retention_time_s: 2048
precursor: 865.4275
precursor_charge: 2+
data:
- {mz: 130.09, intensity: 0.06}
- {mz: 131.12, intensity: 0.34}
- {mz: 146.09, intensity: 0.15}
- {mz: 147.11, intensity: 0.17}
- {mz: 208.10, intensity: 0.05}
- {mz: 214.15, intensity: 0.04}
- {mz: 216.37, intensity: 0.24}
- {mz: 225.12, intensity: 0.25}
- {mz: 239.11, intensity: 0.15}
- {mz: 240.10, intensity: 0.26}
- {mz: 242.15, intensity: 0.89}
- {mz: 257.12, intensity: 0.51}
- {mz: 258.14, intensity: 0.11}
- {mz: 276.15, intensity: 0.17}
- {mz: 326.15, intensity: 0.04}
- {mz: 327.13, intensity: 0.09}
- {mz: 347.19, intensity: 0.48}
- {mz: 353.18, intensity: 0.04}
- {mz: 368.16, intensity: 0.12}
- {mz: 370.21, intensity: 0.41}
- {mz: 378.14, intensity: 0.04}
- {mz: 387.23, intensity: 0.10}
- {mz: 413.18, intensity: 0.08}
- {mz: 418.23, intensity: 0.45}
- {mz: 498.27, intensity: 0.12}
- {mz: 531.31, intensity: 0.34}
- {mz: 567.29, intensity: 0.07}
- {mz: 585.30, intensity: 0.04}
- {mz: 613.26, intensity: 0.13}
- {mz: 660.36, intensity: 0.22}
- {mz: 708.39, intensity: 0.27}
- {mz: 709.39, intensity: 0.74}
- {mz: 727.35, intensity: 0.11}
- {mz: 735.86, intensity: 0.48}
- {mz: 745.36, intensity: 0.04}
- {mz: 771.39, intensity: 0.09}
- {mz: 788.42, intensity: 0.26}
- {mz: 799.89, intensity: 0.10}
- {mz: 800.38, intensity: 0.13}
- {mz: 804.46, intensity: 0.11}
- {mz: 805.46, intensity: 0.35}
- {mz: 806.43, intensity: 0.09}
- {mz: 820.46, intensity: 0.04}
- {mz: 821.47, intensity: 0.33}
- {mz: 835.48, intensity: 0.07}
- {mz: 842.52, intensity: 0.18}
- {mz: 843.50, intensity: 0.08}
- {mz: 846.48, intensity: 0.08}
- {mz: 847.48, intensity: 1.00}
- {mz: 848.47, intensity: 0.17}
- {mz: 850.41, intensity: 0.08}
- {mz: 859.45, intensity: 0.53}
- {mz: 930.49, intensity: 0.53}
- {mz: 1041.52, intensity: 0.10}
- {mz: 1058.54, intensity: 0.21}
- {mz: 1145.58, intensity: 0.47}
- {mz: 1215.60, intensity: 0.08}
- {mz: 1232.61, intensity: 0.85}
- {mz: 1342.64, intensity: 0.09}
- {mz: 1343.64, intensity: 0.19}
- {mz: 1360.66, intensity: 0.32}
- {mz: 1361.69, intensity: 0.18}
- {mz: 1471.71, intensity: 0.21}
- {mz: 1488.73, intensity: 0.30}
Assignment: LQQQSSQAAQELAAEK (0.90)
PTMs: none; Share of listed intensity explained: 61%; Source protein: Early endosome antigen 1 (Eea1, Q8BL66); Location: 996-1011; Taxon: Mus musculus; Measured neutral mass: 1728.840 Da
Assignments: 147.11 y1+; 276.15 y2+; 347.19 y3+; 418.23 y4+; 531.31 y5+; 660.36 y6+; 788.42 y7+; 859.45 y8+; 930.49 y9+; 1058.54 y10+; 1145.58 y11+; 1232.61 y12+; 1360.66 y13+; 1488.73 y14+; 242.15 b2+; 370.21 b3+; 498.27 b4+; 585.30 b5+; 800.38 b7+; 130.09 y1-NH3+; 258.14 y2-H2O+; 771.39 y7-NH3+; 1041.52 y10-NH3+; 1343.64 y13-NH3+; 1471.71 y14-NH3+; 735.86 y14-H2O++; 799.89 y15-H2O++; 225.12 b2-NH3+; 353.18 b3-NH3+; 567.29 b5-H2O+; 214.15 a2+; 257.12 int QQ

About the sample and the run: The sample was sourced from Mus musculus. The sample: medium: heavy lysine (13C6-lysine) diet. The peptides result from digestion with trypsin. Acquired on Q Exactive with HCD.